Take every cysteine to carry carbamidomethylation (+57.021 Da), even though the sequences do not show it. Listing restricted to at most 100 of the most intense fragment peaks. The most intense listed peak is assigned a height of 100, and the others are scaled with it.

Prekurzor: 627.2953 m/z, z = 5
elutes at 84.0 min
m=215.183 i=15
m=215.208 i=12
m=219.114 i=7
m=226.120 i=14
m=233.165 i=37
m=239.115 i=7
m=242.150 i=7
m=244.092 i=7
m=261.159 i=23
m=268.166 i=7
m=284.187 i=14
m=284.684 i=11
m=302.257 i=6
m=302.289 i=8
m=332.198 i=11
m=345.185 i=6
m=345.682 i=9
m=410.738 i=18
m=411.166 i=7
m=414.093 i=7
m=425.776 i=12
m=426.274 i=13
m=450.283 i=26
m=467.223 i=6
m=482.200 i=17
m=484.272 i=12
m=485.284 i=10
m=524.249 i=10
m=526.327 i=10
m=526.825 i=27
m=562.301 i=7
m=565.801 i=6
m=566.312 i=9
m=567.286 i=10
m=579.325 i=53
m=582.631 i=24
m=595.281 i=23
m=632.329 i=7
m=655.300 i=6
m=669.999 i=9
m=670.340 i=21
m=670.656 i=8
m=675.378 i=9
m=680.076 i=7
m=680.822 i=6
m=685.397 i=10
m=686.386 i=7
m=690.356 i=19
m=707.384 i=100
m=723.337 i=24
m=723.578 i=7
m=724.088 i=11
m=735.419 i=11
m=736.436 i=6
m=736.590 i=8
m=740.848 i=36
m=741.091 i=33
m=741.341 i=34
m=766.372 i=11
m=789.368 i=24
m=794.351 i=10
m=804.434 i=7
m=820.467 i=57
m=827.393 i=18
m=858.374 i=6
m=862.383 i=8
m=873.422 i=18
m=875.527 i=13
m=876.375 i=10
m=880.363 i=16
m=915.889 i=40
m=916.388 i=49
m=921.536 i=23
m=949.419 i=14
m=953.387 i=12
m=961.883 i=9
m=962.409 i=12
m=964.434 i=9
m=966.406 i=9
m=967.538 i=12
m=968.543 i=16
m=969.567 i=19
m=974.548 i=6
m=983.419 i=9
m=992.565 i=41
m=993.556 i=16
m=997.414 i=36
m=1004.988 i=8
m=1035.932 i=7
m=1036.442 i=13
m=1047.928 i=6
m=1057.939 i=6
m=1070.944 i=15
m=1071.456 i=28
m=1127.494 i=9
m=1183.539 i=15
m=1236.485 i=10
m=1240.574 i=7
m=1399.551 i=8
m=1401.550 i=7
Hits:
* ATAGDTHLGGEDFDNRMVDYFLQEFKR 0.90
Chemical formula: C137H202N38O45S
Monoisotopic mass: 3131.4407 Da
Precursor mass error: -0.2 ppm
Intensity explained: 27%
Cleavages seen: 9 of 26
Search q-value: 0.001
Source protein: Molecular chaperones HSP70/HSC70, HSP70 superfamily (HSP, D8LI58)
Residues: 271-297
Organism: Ectocarpus siliculosus
Order not fixed by the main ion series: A1-L8, G9-D12, F13-D14, N15-D19, F25-R27
Interpreted peaks: 226.120: b3-H2O, 244.092: internal AGD, 345.682: y5-NH3++, 410.738: y6++, 450.283: y3, 467.223: internal DTHL, 484.272: y7++, 562.301: y4-NH3, 565.801: y8++, 579.325: y4, 582.631: y13+++, 669.999: y15+++, 690.356: y5-NH3, 707.384: y5, 789.368: y19+++, 820.467: y6, 967.538: y7, 1183.539: y19++

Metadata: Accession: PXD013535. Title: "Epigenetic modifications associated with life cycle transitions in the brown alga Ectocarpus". Source organism: Ectocarpus siliculosus. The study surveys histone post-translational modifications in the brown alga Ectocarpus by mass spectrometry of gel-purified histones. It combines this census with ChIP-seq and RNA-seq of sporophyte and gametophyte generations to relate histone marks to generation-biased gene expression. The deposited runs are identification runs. Enzyme used for proteolysis: trypsin. Note that the data were acquired on Q Exactive HF-X with HCD fragmentation.